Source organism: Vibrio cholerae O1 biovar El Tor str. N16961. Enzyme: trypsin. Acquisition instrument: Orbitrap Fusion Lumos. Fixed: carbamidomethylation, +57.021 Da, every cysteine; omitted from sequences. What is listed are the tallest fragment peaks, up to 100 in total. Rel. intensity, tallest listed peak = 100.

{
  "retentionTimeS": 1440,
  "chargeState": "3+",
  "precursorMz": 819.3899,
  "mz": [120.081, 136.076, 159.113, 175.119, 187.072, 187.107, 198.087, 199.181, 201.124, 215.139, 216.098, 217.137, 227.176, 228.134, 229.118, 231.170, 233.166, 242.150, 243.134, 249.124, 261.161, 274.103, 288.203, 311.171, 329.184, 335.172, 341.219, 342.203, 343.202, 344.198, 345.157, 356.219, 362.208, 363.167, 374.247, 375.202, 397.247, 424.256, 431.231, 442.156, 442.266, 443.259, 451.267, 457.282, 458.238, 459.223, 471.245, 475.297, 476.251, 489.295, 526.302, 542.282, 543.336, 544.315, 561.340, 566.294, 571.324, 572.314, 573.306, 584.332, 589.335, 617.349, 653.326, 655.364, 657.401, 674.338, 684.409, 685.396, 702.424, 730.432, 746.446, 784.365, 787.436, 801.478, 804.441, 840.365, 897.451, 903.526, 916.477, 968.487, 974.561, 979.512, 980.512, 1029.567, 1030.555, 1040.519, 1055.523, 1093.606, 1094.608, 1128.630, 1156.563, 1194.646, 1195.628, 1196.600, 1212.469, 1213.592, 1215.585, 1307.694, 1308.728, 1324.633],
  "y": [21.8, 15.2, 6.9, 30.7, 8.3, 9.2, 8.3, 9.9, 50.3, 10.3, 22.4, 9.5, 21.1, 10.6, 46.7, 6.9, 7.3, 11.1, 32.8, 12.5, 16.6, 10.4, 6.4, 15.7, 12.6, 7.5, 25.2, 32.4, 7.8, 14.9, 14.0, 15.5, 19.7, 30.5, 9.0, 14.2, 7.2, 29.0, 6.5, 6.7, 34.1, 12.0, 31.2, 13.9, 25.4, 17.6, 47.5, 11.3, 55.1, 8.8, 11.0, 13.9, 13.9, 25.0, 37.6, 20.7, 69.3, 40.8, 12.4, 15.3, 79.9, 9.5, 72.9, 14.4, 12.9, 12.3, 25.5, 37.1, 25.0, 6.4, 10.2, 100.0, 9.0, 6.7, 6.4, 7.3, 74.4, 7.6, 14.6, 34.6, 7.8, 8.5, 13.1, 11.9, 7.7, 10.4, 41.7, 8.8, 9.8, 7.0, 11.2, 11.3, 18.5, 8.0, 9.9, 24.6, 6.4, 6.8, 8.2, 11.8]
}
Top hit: DILELAGETGDEGTSALMSDYIR (0.99)
Modified residues: none; Molecular formula: C103H166N26O41S; Share of listed intensity explained: 36%; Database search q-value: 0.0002; Protein: DPS family protein (VC_0139, Q9KVK4); Observed mass: 2455.148 Da
What each peak is:
- 784.365: y6
- 897.451: y7
- 653.326: y5
- 201.124: a2
- 471.245: b4
- 229.118: b2
- 1055.523: y9
- 968.487: y8
- 342.203: b3
- 451.267: y3
- 175.119: y1
- 1213.592: y11
- 566.294: y4
- 356.219: int ILE
- 584.332: b5
- 136.076: immonium Y
- 655.364: b6
- 1324.633: y12-H2O
- 1156.563: y10
- 242.150: int LAG
- 274.103: int TGD
- 288.203: y2
Looks chimeric with: HSIMENQMDGSVVLEITAETPR, charge 3, m/z 819.73; its peaks: y7 787.436, b7 840.365, y8 916.477, y10 1128.630